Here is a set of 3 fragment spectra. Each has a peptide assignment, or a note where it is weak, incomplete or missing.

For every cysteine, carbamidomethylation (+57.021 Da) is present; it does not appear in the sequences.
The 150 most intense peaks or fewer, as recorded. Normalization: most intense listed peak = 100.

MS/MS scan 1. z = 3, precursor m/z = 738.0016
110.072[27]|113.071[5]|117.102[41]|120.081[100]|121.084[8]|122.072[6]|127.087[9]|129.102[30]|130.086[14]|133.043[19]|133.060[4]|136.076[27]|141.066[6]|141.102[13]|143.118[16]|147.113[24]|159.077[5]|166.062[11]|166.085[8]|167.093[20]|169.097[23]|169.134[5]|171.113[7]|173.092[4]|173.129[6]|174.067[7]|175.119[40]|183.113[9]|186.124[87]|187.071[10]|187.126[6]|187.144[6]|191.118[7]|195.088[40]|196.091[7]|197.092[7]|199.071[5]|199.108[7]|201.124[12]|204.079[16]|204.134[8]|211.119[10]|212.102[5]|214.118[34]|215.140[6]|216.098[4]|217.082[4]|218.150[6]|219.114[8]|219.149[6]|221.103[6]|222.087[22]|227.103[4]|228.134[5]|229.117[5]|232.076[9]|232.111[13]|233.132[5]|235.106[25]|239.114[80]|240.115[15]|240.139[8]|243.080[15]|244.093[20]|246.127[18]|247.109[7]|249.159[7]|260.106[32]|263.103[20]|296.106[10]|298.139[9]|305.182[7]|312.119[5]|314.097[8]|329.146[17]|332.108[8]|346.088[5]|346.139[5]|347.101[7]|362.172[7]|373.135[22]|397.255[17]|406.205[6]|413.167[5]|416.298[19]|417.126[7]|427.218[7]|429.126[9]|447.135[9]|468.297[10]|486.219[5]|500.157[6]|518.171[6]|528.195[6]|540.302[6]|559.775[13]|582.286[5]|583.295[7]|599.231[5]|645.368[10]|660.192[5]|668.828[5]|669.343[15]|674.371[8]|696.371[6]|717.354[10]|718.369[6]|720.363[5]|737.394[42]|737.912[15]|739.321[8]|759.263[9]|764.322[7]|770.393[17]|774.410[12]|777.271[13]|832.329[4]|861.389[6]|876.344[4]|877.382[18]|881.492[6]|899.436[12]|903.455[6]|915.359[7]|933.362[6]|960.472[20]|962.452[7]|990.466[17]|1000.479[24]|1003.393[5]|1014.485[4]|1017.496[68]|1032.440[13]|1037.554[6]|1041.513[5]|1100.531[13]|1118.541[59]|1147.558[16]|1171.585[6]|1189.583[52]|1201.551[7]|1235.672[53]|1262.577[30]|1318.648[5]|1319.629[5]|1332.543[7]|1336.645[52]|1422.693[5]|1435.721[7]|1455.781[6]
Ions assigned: none made
Interpretation: none found

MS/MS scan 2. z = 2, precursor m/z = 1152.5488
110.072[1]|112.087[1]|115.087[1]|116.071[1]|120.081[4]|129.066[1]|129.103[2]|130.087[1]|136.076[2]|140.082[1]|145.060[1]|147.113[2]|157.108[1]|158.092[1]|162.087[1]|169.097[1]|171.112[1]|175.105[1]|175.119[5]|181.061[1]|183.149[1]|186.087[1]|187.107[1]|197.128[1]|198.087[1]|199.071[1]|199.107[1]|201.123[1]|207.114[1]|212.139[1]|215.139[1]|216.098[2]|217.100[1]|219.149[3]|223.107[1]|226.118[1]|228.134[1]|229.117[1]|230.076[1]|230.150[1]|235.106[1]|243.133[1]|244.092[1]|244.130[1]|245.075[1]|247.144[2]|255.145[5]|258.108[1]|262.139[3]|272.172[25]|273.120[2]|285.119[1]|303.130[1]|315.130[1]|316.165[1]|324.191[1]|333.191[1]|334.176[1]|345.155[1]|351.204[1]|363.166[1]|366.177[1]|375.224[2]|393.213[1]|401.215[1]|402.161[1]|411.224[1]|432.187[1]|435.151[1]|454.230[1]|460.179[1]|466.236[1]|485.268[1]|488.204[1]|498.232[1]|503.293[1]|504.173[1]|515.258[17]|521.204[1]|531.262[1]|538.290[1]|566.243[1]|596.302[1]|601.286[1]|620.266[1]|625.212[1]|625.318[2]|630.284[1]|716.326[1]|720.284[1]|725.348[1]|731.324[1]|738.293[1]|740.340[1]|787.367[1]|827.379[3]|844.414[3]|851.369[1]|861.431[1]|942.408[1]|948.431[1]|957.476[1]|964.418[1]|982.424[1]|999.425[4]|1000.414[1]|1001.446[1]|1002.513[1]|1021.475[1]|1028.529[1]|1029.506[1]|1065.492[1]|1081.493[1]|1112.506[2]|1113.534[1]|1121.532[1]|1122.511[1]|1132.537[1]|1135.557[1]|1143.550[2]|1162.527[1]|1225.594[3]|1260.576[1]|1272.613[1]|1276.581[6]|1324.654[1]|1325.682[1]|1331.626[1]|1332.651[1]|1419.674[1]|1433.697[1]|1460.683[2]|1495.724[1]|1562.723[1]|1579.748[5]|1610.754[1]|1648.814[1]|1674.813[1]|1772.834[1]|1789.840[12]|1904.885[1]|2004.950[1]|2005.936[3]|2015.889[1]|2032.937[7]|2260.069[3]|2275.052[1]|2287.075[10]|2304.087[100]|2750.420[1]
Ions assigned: none made
Interpretation: unassigned

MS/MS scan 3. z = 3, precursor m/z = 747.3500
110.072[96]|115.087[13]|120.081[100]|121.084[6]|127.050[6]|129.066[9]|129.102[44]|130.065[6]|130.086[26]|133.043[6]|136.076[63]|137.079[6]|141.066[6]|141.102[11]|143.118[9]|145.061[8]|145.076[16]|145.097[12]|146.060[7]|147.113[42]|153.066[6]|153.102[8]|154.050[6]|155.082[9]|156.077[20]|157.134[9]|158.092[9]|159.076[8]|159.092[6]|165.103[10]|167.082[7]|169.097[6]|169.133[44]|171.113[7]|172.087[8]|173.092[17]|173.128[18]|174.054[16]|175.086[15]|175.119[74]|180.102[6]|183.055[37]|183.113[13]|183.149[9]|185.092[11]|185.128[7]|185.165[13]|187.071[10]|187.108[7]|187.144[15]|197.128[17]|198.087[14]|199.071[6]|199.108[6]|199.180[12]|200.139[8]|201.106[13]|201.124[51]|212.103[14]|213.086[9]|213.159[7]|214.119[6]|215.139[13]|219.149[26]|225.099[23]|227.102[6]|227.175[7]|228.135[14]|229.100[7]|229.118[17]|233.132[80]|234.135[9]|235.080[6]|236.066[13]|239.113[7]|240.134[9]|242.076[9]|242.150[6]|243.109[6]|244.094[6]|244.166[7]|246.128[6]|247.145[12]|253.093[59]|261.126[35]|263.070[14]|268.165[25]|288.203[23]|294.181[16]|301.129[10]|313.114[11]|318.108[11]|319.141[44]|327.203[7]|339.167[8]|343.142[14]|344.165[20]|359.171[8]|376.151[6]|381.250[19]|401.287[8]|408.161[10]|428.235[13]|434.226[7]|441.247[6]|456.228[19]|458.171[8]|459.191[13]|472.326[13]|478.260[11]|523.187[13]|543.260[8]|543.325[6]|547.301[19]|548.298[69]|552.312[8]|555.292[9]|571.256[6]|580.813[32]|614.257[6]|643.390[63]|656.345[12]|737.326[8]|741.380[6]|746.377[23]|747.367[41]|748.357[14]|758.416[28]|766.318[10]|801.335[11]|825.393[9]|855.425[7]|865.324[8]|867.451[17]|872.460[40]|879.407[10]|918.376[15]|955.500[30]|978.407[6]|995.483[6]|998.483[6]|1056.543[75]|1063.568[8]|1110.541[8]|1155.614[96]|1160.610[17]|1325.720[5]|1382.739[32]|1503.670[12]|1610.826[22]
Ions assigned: none made
Interpretation: no confident match

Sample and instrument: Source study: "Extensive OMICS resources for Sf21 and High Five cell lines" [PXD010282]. The study's record names Spodoptera frugiperda and Trichoplusia ni. Digestion was done with trypsin. Multiply charged fragments may be listed at their singly charged m/z, since the data were charge-deconvoluted.